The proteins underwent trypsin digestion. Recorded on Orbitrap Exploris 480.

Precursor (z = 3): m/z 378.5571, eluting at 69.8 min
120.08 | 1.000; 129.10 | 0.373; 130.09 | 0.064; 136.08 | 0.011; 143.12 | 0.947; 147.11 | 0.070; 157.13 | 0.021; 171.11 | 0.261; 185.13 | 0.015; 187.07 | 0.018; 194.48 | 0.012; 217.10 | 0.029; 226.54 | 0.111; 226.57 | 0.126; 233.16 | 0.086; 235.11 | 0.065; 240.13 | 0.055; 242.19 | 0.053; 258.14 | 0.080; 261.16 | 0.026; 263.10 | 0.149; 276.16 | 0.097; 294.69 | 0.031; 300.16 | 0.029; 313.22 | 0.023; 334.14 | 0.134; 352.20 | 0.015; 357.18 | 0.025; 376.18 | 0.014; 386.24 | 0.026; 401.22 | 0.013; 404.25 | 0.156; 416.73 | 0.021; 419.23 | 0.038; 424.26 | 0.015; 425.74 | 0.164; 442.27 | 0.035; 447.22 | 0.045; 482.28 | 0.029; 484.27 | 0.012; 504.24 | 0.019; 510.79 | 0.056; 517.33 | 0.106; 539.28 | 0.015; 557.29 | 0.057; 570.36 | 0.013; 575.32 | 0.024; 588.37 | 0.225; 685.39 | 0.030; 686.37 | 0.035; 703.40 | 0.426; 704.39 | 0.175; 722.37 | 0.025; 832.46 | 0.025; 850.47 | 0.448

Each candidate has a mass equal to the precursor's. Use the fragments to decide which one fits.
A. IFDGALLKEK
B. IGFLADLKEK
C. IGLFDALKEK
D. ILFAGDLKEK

Answer: C
A count of matched b and y ions gives 8 for A, 9 for B, 13 for C and 5 for D.

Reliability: near certain, 99%
Matched peaks: 147.11 y1, 276.16 y2, 404.25 y3, 517.33 y4, 588.37 y5, 294.69 y5(2+), 703.40 y6, 352.20 y6(2+), 850.47 y7, 425.74 y7(2+), 482.28 y8(2+), 510.79 y9(2+), 171.11 b2, 129.10 y1-H2O, 130.09 y1-NH3, 258.14 y2-H2O, 386.24 y3-H2O, 570.36 y5-H2O, 685.39 y6-H2O, 686.37 y6-NH3, 832.46 y7-H2O, 416.73 y7-H2O(2+), 143.12 a2, 157.13 internal-AL-CO, 185.13 internal-AL, 187.07 internal-DA, 233.16 internal-LF-CO, 235.11 internal-FD-CO, 242.19 internal-LK, 261.16 internal-LF, 263.10 internal-FD, 300.16 internal-DAL, 313.22 internal-ALK, 334.14 internal-FDA, 376.18 internal-LFD, 442.27 internal-ALKE, 447.22 internal-LFDA, 120.08 imm(F)